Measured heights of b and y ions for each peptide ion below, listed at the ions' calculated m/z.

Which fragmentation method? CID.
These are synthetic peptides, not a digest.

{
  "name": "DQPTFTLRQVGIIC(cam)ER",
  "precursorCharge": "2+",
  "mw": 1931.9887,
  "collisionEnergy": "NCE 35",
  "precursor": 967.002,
  "mz": [304.162, 341.146, 442.193, 464.192, 480.251, 544.280, 565.809, 577.276, 589.262, 593.814, 622.325, 622.351, 690.309, 690.360, 735.409, 746.409, 747.382, 796.932, 803.393, 815.424, 845.459, 846.450, 879.946, 909.488, 959.495, 974.509, 1087.553, 1130.610, 1186.621, 1243.643, 1243.694, 1344.742, 1356.727, 1469.811, 1491.810, 1629.842, 1689.911, 1758.884],
  "y": [1, 1, 1, 1, 1, 1, 1, 1, 1, 1, 1, 1, 1, 1, 1, 1, 2, 1, 1, 1, 5, 2, 1, 100, 1, 1, 1, 1, 1, 1, 1, 1, 1, 1, 1, 1, 1, 1],
  "ion": ["y(2)", "b(3)", "b(4)", "y(3)", "b(8)++", "b(9)++", "y(9)++", "y(4)", "b(5)", "b(10)++", "b(11)++", "y(10)++", "b(6)", "y(5)", "b(13)++", "y(12)++", "y(6)", "y(13)++", "b(7)", "b(14)++", "y(14)++", "y(7)", "b(15)++", "y(15)++", "b(8)", "y(8)", "b(9)", "y(9)", "b(10)", "b(11)", "y(10)", "y(11)", "b(12)", "b(13)", "y(12)", "b(14)", "y(14)", "b(15)"]
}

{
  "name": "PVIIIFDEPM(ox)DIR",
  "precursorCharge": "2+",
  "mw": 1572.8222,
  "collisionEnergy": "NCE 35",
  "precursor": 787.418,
  "mz": [288.203, 310.213, 403.230, 423.297, 446.197, 519.732, 536.381, 550.265, 576.274, 632.816, 647.318, 683.449, 689.358, 738.892, 776.361, 798.476, 891.388, 927.519, 1024.571, 1038.456, 1151.540, 1171.607, 1264.624, 1286.634, 1377.708, 1399.718, 1476.777],
  "y": [7, 24, 2, 38, 1, 1, 31, 1, 1, 1, 43, 25, 4, 1, 24, 10, 46, 24, 1, 100, 56, 2, 25, 10, 13, 7, 1],
  "ion": ["y(2)", "b(3)", "y(3)", "b(4)", "y(7)++", "y(8)++", "b(5)", "y(4)", "y(9)++", "y(10)++", "y(5)", "b(6)", "y(11)++", "y(12)++", "y(6)", "b(7)", "y(7)", "b(8)", "b(9)", "y(8)", "y(9)", "b(10)", "y(10)", "b(11)", "y(11)", "b(12)", "y(12)"]
}

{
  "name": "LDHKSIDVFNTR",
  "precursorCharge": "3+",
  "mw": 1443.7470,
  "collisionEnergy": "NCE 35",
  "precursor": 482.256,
  "mz": [175.119, 195.608, 229.118, 269.143, 276.167, 291.156, 318.677, 347.698, 366.177, 376.190, 390.210, 405.211, 454.745, 476.248, 494.272, 528.280, 537.278, 540.296, 581.304, 585.301, 608.825, 635.825, 636.346, 666.339, 694.388, 751.373, 809.415, 864.457, 908.484, 951.489, 1055.552, 1079.584],
  "y": [3, 1, 11, 11, 9, 4, 9, 21, 6, 2, 56, 48, 65, 81, 3, 20, 100, 14, 7, 5, 47, 3, 46, 37, 9, 18, 9, 1, 6, 5, 1, 1],
  "ion": ["y(1)", "y(3)++", "b(2)", "y(4)++", "y(2)", "b(5)++", "y(5)++", "b(6)++", "b(3)", "y(6)++", "y(3)", "b(7)++", "b(8)++", "y(8)++", "b(4)", "b(9)++", "y(4)", "y(9)++", "b(5)", "b(10)++", "y(10)++", "b(11)++", "y(5)", "y(11)++", "b(6)", "y(6)", "b(7)", "y(7)", "b(8)", "y(8)", "b(9)", "y(9)"]
}

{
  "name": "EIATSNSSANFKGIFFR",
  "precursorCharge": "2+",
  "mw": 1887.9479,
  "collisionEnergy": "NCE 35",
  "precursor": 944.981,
  "mz": [314.171, 322.187, 415.219, 469.256, 502.251, 582.340, 593.822, 616.294, 637.338, 639.361, 654.315, 694.359, 703.326, 710.857, 737.875, 767.456, 788.399, 790.358, 823.918, 857.925, 861.395, 880.460, 914.525, 975.438, 1028.568, 1099.605, 1122.506, 1186.637, 1250.601, 1273.669, 1307.623, 1387.712, 1420.707, 1474.744, 1567.775, 1575.791, 1646.828, 1714.844, 1759.913],
  "y": [1, 8, 1, 46, 3, 13, 2, 6, 7, 100, 5, 9, 7, 3, 20, 37, 76, 7, 89, 6, 8, 29, 78, 5, 32, 39, 12, 38, 10, 47, 6, 29, 20, 24, 5, 9, 13, 6, 1],
  "ion": ["b(3)", "y(2)", "b(4)", "y(3)", "b(5)", "y(4)", "y(10)++", "b(6)", "y(11)++", "y(5)", "b(13)++", "y(12)++", "b(7)", "b(14)++", "y(13)++", "y(6)", "y(14)++", "b(8)", "y(15)++", "b(16)++", "b(9)", "y(16)++", "y(7)", "b(10)", "y(8)", "y(9)", "b(11)", "y(10)", "b(12)", "y(11)", "b(13)", "y(12)", "b(14)", "y(13)", "b(15)", "y(14)", "y(15)", "b(16)", "y(16)"]
}

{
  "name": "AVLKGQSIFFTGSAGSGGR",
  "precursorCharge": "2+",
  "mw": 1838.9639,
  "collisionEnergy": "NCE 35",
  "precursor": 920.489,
  "mz": [284.197, 289.162, 375.180, 376.194, 412.292, 433.215, 469.313, 504.252, 522.249, 546.316, 578.791, 591.284, 597.372, 622.307, 625.351, 648.306, 668.867, 684.404, 686.336, 704.385, 749.354, 776.412, 778.894, 797.488, 804.923, 833.433, 835.436, 884.971, 896.422, 944.556, 1043.490, 1091.625, 1156.575, 1192.672, 1243.607, 1249.694, 1336.726, 1371.665, 1407.763, 1428.687, 1464.785, 1551.817, 1556.782, 1608.838, 1665.859, 1669.866],
  "y": [2, 1, 1, 2, 3, 8, 6, 8, 1, 1, 1, 9, 10, 1, 1, 32, 2, 6, 1, 1, 38, 1, 71, 20, 1, 1, 58, 3, 48, 9, 98, 13, 28, 10, 47, 4, 5, 18, 4, 100, 3, 2, 6, 1, 1, 2],
  "ion": ["b(3)", "y(3)", "y(9)++", "y(4)", "b(4)", "y(5)", "b(5)", "y(6)", "y(11)++", "b(10)++", "y(12)++", "y(7)", "b(6)", "y(13)++", "b(12)++", "y(8)", "b(13)++", "b(7)", "y(14)++", "b(14)++", "y(9)", "b(16)++", "y(16)++", "b(8)", "b(17)++", "b(18)++", "y(17)++", "y(18)++", "y(10)", "b(9)", "y(11)", "b(10)", "y(12)", "b(11)", "y(13)", "b(12)", "b(13)", "y(14)", "b(14)", "y(15)", "b(15)", "b(16)", "y(16)", "b(17)", "b(18)", "y(17)"]
}

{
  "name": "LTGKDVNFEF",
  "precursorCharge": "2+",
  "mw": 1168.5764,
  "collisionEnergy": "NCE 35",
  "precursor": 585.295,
  "mz": [166.086, 215.139, 258.145, 272.160, 295.129, 400.255, 438.235, 442.197, 478.230, 502.756, 515.282, 528.753, 556.240, 614.351, 655.309, 728.394, 770.336, 875.462, 898.430, 955.452, 1004.505, 1056.500],
  "y": [2, 8, 1, 1, 9, 3, 8, 9, 1, 100, 4, 9, 10, 22, 2, 20, 2, 53, 1, 30, 41, 4],
  "ion": ["y(1)", "b(2)", "b(5)++", "b(3)", "y(2)", "b(4)", "b(8)++", "y(3)", "y(8)++", "b(9)++", "b(5)", "y(9)++", "y(4)", "b(6)", "y(5)", "b(7)", "y(6)", "b(8)", "y(7)", "y(8)", "b(9)", "y(9)"]
}

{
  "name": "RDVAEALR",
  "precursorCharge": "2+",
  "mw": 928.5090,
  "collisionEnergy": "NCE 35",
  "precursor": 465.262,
  "mz": [175.119, 221.624, 272.135, 280.164, 286.145, 288.203, 321.664, 359.240, 371.204, 387.211, 442.241, 488.283, 559.320, 571.283, 642.321, 658.388, 755.405, 773.415],
  "y": [64, 1, 32, 1, 1, 5, 2, 94, 5, 1, 17, 8, 22, 100, 63, 64, 100, 47],
  "ion": ["y(1)", "b(4)++", "b(2)", "y(5)++", "b(5)++", "y(2)", "b(6)++", "y(3)", "b(3)", "y(7)++", "b(4)", "y(4)", "y(5)", "b(5)", "b(6)", "y(6)", "b(7)", "y(7)"]
}

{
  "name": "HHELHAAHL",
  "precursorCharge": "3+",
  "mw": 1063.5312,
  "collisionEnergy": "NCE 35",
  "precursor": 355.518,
  "mz": [132.102, 138.066, 202.587, 206.121, 259.130, 269.161, 274.651, 275.125, 327.659, 331.193, 340.198, 363.178, 395.714, 398.696, 404.168, 411.235, 464.243, 467.226, 517.252, 548.294, 725.348, 796.385],
  "y": [18, 4, 2, 7, 18, 14, 100, 100, 59, 75, 23, 1, 8, 19, 35, 39, 82, 92, 22, 3, 4, 10],
  "ion": ["y(1)", "b(2)++", "b(3)++", "y(4)++", "b(4)++", "y(2)", "y(5)++", "b(2)", "b(5)++", "y(6)++", "y(3)", "b(6)++", "y(7)++", "b(7)++", "b(3)", "y(4)", "y(8)++", "b(8)++", "b(4)", "y(5)", "b(6)", "b(7)"]
}

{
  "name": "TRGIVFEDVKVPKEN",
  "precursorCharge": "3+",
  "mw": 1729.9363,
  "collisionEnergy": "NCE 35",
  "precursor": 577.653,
  "mz": [244.129, 258.156, 262.103, 264.169, 293.663, 315.178, 337.703, 357.711, 390.198, 402.224, 407.245, 428.262, 459.738, 464.759, 487.251, 509.272, 527.330, 529.280, 586.320, 602.814, 622.854, 652.348, 671.380, 674.398, 708.890, 714.414, 735.427, 737.401, 799.949, 803.441, 813.483, 815.452, 918.468, 928.510, 1017.536, 1057.552, 1145.631, 1204.621, 1244.700, 1341.753],
  "y": [4, 2, 3, 1, 1, 2, 4, 16, 6, 3, 52, 7, 7, 13, 63, 2, 51, 3, 43, 3, 31, 1, 11, 20, 1, 29, 25, 6, 19, 21, 5, 1, 100, 6, 32, 2, 5, 1, 6, 1],
  "ion": ["y(4)++", "b(2)", "y(2)", "b(5)++", "y(5)++", "b(3)", "b(6)++", "y(6)++", "y(3)", "b(7)++", "y(7)++", "b(4)", "b(8)++", "y(8)++", "y(4)", "b(9)++", "b(5)", "y(9)++", "y(5)", "y(10)++", "b(11)++", "y(11)++", "b(12)++", "b(6)", "y(12)++", "y(6)", "b(13)++", "y(13)++", "b(14)++", "b(7)", "y(7)", "y(14)++", "b(8)", "y(8)", "b(9)", "y(9)", "b(10)", "y(10)", "b(11)", "b(12)"]
}